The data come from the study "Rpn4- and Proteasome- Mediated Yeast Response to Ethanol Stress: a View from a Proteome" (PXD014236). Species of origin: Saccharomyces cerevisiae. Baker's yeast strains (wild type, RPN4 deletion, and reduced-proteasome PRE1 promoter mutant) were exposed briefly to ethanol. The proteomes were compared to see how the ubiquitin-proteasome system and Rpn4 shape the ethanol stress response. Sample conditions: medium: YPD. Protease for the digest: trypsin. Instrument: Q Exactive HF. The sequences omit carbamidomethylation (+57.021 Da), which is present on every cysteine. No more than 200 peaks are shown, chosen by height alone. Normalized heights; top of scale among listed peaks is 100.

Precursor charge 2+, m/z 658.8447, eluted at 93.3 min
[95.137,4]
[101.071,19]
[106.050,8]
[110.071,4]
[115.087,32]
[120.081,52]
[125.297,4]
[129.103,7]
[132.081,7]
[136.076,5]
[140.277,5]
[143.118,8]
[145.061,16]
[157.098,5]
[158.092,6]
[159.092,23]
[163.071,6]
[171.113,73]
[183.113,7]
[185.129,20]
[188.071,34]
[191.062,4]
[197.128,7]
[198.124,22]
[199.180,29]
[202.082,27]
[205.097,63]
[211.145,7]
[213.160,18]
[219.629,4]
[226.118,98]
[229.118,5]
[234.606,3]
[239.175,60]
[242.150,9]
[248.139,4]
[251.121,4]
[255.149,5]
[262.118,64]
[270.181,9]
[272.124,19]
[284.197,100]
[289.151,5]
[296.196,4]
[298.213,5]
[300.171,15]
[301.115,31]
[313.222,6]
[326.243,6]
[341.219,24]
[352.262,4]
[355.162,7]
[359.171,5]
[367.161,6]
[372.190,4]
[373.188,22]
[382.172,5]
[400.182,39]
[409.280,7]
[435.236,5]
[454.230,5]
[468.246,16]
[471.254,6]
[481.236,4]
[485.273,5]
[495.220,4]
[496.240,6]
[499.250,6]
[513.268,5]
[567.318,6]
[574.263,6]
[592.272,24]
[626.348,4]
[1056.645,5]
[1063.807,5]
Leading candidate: VGDQVLIPQFGGS, almost certain
Monoisotopic mass: 1315.6772 Da; Mass error: -1.8 ppm; Intensity explained: 22%; Bond coverage: 9 of 12; Protein: 10 kDa heat shock protein, mitochondrial (HSP10, P38910); Taxon: Saccharomyces cerevisiae; Neutral mass: 1315.675 Da; Order not fixed by the main ion series: V1-G2, F10-G11
What each peak is: 101.071 -> immonium Q, 106.050 -> y1, 120.081 -> immonium F, 129.103 -> a2, 145.061 -> y2-H2O, 157.098 -> b2, 163.071 -> y2, 202.082 -> y3-H2O, 272.124 -> b3, 367.161 -> y4, 372.190 -> a4, 382.172 -> b4-H2O, 400.182 -> b4, 471.254 -> a5, 481.236 -> b5-H2O, 495.220 -> y5, 499.250 -> b5, 574.263 -> y6-H2O, 592.272 -> y6